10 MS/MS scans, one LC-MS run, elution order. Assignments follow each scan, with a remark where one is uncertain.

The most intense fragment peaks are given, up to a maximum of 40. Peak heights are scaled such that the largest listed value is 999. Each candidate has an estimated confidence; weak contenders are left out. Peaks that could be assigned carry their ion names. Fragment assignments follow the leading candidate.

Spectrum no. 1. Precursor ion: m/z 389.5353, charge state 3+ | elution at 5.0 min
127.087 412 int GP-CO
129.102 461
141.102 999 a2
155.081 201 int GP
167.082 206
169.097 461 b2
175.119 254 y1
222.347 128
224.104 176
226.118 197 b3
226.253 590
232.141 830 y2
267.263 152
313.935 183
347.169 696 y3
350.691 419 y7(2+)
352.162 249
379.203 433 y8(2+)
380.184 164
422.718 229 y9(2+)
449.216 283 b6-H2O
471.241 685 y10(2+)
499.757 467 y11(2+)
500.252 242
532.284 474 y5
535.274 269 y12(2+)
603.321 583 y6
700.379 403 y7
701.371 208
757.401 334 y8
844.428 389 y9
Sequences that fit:
#1 PAGPSGPAGKDGR | 0.99

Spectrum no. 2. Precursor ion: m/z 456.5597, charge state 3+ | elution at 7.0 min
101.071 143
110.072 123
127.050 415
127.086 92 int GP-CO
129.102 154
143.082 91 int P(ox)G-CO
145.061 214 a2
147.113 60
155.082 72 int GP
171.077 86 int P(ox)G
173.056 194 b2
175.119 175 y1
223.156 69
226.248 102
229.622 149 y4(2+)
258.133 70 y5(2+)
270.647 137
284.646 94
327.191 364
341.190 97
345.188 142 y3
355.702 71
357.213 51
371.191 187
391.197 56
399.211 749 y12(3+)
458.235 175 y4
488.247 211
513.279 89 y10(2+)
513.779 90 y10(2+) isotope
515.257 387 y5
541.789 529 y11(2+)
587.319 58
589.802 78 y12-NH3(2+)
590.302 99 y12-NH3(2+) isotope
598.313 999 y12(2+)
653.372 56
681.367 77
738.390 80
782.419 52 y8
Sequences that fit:
#1 GDP(ox)GSRGPIGP(ox)P(ox)GR | 0.75

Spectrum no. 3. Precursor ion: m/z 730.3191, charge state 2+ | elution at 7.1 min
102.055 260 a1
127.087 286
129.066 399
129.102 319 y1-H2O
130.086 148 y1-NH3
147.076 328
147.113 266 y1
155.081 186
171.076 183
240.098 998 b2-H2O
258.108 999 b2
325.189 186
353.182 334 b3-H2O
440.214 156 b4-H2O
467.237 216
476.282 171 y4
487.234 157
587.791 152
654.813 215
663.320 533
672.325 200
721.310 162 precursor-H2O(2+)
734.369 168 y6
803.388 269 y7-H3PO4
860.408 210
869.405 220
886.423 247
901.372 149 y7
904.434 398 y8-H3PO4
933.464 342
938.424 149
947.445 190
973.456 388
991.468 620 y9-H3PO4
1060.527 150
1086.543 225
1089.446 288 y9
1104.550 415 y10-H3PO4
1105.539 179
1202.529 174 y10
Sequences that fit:
#1 EQLSTS(ph)EENSKK | 0.98

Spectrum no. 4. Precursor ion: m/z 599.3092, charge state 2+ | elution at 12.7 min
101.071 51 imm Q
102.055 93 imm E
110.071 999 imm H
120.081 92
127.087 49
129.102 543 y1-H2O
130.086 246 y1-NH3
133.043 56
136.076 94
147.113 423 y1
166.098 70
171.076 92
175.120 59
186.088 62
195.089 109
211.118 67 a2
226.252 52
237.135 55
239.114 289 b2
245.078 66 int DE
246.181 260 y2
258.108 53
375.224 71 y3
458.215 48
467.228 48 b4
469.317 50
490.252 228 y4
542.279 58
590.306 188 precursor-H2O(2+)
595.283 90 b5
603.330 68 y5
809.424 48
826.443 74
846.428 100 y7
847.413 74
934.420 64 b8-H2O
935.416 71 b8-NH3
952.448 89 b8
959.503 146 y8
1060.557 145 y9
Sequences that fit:
#1 HTLN(deam)QIDEVK | 0.90
#2 HTLNQ(deam)IDEVK | 0.05
The fragments leave the site open.

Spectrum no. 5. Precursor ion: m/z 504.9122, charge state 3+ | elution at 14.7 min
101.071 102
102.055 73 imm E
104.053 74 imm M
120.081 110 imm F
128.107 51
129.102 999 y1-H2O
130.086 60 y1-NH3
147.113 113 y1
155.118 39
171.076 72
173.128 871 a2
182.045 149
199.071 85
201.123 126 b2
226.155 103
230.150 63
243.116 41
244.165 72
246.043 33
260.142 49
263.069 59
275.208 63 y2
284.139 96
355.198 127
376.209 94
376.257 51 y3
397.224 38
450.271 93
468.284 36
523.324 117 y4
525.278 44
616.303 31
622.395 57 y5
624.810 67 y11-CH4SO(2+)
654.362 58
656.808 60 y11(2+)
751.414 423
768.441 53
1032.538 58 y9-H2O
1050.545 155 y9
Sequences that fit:
#1 TVDM(ox)ES(-h2o)TEVFTKK | 0.25
#2 TVDM(ox)EST(-h2o)EVFTKK | 0.25
#3 TVDM(ox)E(-h2o)STEVFTKK | 0.20
#4 TVDM(ox)ESTE(-h2o)VFTKK | 0.20
The fragments leave the site open.

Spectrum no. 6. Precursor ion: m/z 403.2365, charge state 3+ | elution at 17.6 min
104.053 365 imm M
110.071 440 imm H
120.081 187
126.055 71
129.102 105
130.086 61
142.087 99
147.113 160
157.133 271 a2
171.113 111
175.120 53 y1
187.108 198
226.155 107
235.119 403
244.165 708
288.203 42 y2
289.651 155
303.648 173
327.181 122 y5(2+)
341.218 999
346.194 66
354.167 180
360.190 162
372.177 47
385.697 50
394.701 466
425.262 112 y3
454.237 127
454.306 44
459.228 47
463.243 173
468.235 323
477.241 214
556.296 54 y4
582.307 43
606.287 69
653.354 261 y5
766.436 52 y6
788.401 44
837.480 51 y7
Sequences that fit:
#1 ALK(cm)ALPMHIR | 0.70

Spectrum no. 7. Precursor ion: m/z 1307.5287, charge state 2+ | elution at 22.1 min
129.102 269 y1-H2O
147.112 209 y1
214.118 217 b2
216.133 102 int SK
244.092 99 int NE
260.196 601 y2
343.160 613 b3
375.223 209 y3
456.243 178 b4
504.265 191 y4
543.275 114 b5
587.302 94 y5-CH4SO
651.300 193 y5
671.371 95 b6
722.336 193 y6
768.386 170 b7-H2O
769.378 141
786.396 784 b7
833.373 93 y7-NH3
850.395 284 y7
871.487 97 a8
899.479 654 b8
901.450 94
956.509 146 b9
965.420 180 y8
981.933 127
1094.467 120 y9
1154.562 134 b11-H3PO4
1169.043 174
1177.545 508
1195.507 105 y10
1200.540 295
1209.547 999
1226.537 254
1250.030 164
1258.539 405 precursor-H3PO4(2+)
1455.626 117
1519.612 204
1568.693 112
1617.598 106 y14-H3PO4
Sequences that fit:
#1 VNELSKDIGS(ph)ES(ph)TEDQAM(ox)EDIK | 0.90

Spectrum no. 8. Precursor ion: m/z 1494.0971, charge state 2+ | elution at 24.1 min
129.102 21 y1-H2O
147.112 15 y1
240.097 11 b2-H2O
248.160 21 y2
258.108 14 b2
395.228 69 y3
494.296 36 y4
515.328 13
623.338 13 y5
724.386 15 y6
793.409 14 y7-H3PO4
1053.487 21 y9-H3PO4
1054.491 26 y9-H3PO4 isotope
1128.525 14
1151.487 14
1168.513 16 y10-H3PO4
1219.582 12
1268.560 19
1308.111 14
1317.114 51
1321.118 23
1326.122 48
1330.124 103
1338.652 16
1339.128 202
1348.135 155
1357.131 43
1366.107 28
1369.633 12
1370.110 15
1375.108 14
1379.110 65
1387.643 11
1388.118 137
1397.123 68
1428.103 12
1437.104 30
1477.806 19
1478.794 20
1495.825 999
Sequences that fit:
#1 EQLS(ph)TSEENS(ph)KKTVDMES(ph)TEVFTK | 0.15
#2 EQLS(ph)TS(ph)EENSKKTVDMES(ph)TEVFTK | 0.15
#3 EQLSTS(ph)EENS(ph)KKTVDMES(ph)TEVFTK | 0.10
#4 EQLS(ph)TSEENSKKT(ph)VDMES(ph)TEVFTK | 0.10
The fragments leave the site open.

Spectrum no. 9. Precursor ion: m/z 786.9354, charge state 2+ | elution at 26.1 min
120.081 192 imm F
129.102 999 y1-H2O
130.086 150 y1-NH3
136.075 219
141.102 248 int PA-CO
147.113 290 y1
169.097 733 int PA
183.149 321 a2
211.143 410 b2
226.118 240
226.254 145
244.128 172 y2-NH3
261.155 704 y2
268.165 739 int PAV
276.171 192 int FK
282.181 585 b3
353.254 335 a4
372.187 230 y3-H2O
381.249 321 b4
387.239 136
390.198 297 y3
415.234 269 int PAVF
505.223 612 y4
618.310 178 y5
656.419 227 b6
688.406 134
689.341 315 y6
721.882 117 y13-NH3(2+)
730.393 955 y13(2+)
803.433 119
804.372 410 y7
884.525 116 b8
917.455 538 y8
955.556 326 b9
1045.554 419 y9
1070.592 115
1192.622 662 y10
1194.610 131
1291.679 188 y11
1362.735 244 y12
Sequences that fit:
#1 IPAVFKIDALN(deam)ENK | 0.99

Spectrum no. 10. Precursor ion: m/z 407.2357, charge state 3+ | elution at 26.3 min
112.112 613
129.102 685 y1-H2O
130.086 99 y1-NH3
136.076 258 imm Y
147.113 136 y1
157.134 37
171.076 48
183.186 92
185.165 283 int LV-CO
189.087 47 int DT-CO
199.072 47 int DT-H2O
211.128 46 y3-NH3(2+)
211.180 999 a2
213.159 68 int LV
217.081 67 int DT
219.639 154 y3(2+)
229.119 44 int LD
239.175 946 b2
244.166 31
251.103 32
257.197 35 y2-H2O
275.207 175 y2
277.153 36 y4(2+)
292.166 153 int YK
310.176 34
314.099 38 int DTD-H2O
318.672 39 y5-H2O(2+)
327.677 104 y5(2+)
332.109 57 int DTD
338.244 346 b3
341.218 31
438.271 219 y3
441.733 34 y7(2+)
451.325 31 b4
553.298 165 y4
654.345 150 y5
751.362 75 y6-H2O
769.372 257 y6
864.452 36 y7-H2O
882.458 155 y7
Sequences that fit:
#1 (+26)-VLVLDTDYKK | 0.85

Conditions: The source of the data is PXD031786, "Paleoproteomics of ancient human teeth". The origin of the sample is Homo sapiens. Conditions of this sample: material: ancient tooth. Digestion of the proteins employed trypsin. The measurements were made on Orbitrap Exploris 480.